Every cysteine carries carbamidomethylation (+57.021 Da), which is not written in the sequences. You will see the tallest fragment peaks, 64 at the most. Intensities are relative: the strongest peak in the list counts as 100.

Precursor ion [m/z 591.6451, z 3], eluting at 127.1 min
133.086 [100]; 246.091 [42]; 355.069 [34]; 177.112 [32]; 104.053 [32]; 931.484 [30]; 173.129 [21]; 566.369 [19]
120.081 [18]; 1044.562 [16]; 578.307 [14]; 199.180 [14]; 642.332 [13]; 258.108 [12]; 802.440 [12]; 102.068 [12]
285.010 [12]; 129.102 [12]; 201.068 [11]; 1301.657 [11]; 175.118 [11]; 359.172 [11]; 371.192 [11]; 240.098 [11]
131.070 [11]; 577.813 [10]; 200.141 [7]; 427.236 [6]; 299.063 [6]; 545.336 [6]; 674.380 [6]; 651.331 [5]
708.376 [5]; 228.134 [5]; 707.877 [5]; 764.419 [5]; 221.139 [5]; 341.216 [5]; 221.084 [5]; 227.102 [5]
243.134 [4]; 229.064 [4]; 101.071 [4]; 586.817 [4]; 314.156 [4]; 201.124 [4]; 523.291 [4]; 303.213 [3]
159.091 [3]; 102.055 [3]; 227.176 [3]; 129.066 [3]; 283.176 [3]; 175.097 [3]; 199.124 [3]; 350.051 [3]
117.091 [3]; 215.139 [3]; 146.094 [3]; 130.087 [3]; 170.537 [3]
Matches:
  MNLIEQIEQEEIKR (secure, 99%)
Chemical formula: C75H129N21O26S; Monoisotopic mass: 1771.9138 Da; Precursor error: -0.2 ppm; Intensity explained: 41%; Bond coverage: 11 of 13; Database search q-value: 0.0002; Precursor neutral mass: 1771.913 Da
What each peak is:
246.091,b2
104.053,imm M
931.484,y7
1044.562,y8
578.307,y9-NH3^2
642.332,y10-H2O^2
802.440,y6
1301.657,y10
175.118,y1
359.172,b3
371.192,IEQ internal
577.813,y9-H2O^2
200.141,y3-NH3^2
545.336,y4
674.380,y5
651.331,y10^2
708.376,y11^2 isotope
707.877,y11^2
764.419,y12^2
341.216,NLI internal
229.064,b2-NH3
101.071,imm Q
586.817,y9^2
303.213,y2
102.055,imm E

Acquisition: Protease: trypsin. Spectra were recorded on Q Exactive HF using HCD fragmentation.